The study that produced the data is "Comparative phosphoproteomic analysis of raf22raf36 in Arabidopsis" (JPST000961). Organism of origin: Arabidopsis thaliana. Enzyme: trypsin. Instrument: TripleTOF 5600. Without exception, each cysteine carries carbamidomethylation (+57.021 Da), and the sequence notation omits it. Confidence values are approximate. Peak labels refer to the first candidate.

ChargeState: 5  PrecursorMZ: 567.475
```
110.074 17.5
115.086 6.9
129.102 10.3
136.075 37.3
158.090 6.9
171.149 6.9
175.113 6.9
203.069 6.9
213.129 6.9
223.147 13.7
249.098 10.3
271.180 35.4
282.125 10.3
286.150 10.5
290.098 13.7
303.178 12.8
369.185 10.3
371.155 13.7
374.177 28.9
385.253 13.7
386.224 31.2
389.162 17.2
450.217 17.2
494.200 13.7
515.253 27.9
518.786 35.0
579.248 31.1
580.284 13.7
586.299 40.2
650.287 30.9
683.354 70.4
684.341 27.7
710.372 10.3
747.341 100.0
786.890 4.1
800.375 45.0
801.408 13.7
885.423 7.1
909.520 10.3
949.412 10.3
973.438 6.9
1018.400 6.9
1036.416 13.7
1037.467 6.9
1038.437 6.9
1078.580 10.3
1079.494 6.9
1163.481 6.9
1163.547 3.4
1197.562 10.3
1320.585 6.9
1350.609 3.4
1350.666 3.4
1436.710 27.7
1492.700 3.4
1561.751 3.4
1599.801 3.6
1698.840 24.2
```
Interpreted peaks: b2^2+ at 129.102 | imm. Y at 136.075 | y1-NH3 at 158.090 | y1 at 175.113 | int. SD at 203.069 | y2-NH3 at 286.150 | int. SSD at 290.098 | y2 at 303.178 | int. SDPA at 371.155 | y6^2+ at 374.177 | int. VSSD at 389.162 | y3 at 450.217 | y4-CH4SO at 515.253 | y4 at 579.248 | b5 at 586.299 | y5 at 650.287 | y6-CH4SO at 683.354 | y6 at 747.341 | b14^2+ at 800.375 | y8 at 949.412 | y9-H2O at 1018.400 | y9 at 1036.416 | b9 at 1078.580 | b13 at 1436.710 | b14 at 1599.801 | b15 at 1698.840
Match: KKEEAIEHLGADDYVVSSDPAEM(+15.99)QR (99%)
Mods: oxidation on M23
Formula: C119H189N33O45S
Calculated mass: 2832.3236 Da
Share of listed intensity explained: 63%
Bond coverage: 14 of 24
Stretches of unproven order: E3-A5, I6-L9, G10-D13, S18-D19